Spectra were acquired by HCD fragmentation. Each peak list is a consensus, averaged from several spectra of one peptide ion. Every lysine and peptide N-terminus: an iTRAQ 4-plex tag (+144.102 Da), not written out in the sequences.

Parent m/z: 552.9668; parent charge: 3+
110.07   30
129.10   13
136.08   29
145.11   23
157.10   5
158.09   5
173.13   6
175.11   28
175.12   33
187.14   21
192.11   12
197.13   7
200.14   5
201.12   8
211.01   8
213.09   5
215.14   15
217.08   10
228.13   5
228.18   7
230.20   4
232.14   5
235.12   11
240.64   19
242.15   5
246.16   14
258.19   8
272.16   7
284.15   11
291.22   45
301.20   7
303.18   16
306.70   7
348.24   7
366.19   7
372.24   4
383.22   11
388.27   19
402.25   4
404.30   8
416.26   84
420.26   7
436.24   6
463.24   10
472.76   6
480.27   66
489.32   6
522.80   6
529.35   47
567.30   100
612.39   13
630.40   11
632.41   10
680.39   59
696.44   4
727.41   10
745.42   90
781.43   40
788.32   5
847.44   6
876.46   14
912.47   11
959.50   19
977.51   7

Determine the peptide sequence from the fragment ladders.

Precursor: m/z 552.9668; charge: 3+; neutral mass: 1655.879 Da.

The y ladder begins at 19.018 (water plus a proton) and is read from the C-terminus:
y1 175.12: +156.10 = R
y2 246.16: +71.04 = A
y3 383.22: +137.06 = H
y4 480.27: +97.05 = P
y5 567.30: +87.03 = S
y6 680.39: +113.09 = L/I
y7 781.43: +101.04 = T
y8 912.47: +131.04 = M
Difference between MH+ and the last y ion: 744.42 = residues left unassigned

From the N-terminus, the b series, with one proton (1.007) as its origin:
b1 232.14: +231.13 = S with the terminal +144.10
b2 303.18: +71.04 = A
b3 416.26: +113.08 = L/I
b4 529.35: +113.09 = L/I
b5 630.40: +101.05 = T
b6 745.42: +115.02 = D
b7 876.46: +131.04 = M
b8 977.51: +101.05 = T

It matches SALITDMTISPHAR, which is 1655.879 Da by calculation. The masses do not tell L from I, so that choice is not read from the ladders.

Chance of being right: 0.99
Peak labels:
y5	567.30
b6	745.42
b3	416.26
y4	480.27
y6	680.39
b4	529.35
y7	781.43
y1	175.12
Imm-H	110.07
whole tag	145.11
internal IT-CO	187.14
a3	388.27
b8-H2O	959.50
y4++	240.64
b2	303.18
internal IT	215.14
y2	246.16
b7	876.46
b5-H2O	612.39
y3++	192.11
b5	630.40
y5++	284.15
internal PH	235.12
y3	383.22
y8	912.47
b6-H2O	727.41
internal TD	217.08
y4-NH3	463.24
internal IS	201.12
b8	977.51
y3-NH3	366.19
internal IT-H2O	197.13
internal IS-CO	173.13
y1-NH3	158.09
b1	232.14